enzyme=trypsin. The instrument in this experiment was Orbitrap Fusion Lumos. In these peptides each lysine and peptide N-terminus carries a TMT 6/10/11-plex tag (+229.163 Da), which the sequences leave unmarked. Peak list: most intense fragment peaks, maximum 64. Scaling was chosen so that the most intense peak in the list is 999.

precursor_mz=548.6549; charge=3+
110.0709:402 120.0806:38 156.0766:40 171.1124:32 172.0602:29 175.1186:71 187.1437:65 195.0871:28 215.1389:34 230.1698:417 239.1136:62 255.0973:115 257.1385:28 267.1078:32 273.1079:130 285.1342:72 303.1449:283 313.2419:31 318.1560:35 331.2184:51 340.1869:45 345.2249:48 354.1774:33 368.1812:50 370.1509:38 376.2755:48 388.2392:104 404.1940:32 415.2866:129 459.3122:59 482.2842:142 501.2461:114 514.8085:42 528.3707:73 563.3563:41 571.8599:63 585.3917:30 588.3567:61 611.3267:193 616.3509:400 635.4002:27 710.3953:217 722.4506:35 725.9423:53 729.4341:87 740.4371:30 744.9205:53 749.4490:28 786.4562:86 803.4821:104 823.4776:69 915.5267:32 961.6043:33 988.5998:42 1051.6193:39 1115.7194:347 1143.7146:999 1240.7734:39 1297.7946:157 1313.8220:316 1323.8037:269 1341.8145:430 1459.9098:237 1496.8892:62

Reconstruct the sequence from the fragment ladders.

Precursor m/z = 548.6549, charge = 3+, neutral mass = 1642.943 Da.

The y ladder begins at 19.018 (water plus a proton) and is read from the C-terminus:
y2 303.1449: +284.1271 = a gap that may be F + H (this step gives no order)
y3 404.1940: +101.0491 = T
y4 501.2461: +97.0521 = P
y6 915.5267: +414.2806 = a gap that may be G + K(+229.16) (this step gives no order)
MH+ exceeds the last y ion by 728.42, corresponding to an open gap

b series from the N-terminal end, starting value H+ (1.007):
b1 331.2184: +330.2111 = T with the terminal +229.16
b2 388.2392: +57.0208 = G
b4 616.3509: +228.1117 = a gap that may be D + L/I, or E + V, or M + P (this step gives no order)
b5 729.4341: +113.0832 = L/I
b6 786.4562: +57.0221 = G
b7 1143.7146: +357.2584 = K(+229.16)
b8 1240.7734: +97.0588 = P
b9 1341.8145: +101.0411 = T
Mass difference, last b ion to MH+ minus H2O: 284.13 = a gap that may be F + H (this step gives no order)

So far the sequence reads TG[228.1117 Da]LGKPT[284.1271 Da], with masses in place of the unread parts. Read L as L or I.

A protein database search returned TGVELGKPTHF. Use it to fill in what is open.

VE weighs 228.111, for the gap of 228.1117.
HF weighs 284.127, for the gap of 284.1271.
Calculated mass 1642.945 Da; observed 1642.943 Da.

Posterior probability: 99%
Explained peaks:
* 1143.7146 = b7+
* 1341.8145 = b9+
* 230.1698 = whole tag
* 110.0709 = immonium H
* 616.3509 = b4+
* 1115.7194 = a7+
* 1313.8220 = a9+
* 303.1449 = y2+
* 1323.8037 = b9-H2O+
* 415.2866 = int(GK)
* 501.2461 = y4+
* 388.2392 = b2+
* 729.4341 = b5+
* 786.4562 = b6+
* 528.3707 = int(LGK)
* 285.1342 = y2-H2O+
* 239.1136 = int(TH)
* 588.3567 = a4+
* 459.3122 = a3+
* 331.2184 = b1+
* 514.8085 = y7++
* 563.3563 = b7-H2O++
* 1240.7734 = b8+
* 120.0806 = immonium F
* 404.1940 = y3+
* 915.5267 = y6+
* 171.1124 = int(LG)